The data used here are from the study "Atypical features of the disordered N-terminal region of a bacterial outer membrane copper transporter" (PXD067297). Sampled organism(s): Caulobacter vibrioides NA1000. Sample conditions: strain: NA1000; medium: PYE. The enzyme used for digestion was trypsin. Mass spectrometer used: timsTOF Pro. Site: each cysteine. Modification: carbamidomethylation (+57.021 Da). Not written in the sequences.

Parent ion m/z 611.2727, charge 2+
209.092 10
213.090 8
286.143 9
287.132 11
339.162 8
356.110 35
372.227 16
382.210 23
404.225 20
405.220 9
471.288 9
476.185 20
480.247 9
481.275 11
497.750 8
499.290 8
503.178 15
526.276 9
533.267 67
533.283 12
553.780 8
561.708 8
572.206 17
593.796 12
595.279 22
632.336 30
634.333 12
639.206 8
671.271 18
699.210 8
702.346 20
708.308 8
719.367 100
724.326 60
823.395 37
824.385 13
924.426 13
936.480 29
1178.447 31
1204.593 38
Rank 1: [Gln->pyro-Glu]-QEDFSVETQR (confidence 99%)
Theoretical neutral mass: 1220.5309 Da
Matched intensity: 38%
Bonds covered: 5 of 9
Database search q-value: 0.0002
Protein: Lipoprotein (CCNA_02597, A0A0H3C9H7)
Order taken from the database: Q1-D3, T8-R10
Interpreted peaks:
209.092 10 ?
213.090 8 ?
286.143 9 ?
287.132 11 ?
339.162 8 ?
356.110 35 b3
372.227 16 ?
382.210 23 ?
404.225 20 y3
405.220 9 ?
471.288 9 ?
476.185 20 ?
480.247 9 ?
481.275 11 ?
497.750 8 ?
499.290 8 ?
503.178 15 b4
526.276 9 ?
533.267 67 y4
533.283 12 ?
553.780 8 ?
561.708 8 ?
572.206 17 ?
593.796 12 ?
595.279 22 ?
632.336 30 y5
634.333 12 ?
639.206 8 ?
671.271 18 b6-H2O
699.210 8 ?
702.346 20 y6-NH3
708.308 8 ?
719.367 100 y6
724.326 60 ?
823.395 37 ?
824.385 13 ?
924.426 13 ?
936.480 29 ?
1178.447 31 ?
1204.593 38 ?
Looks chimeric with: GAGTLVEDYAAR [z=2] - b4 287.132, b6 499.290, y5 595.279, y6 724.326, y7 823.395, y8 936.480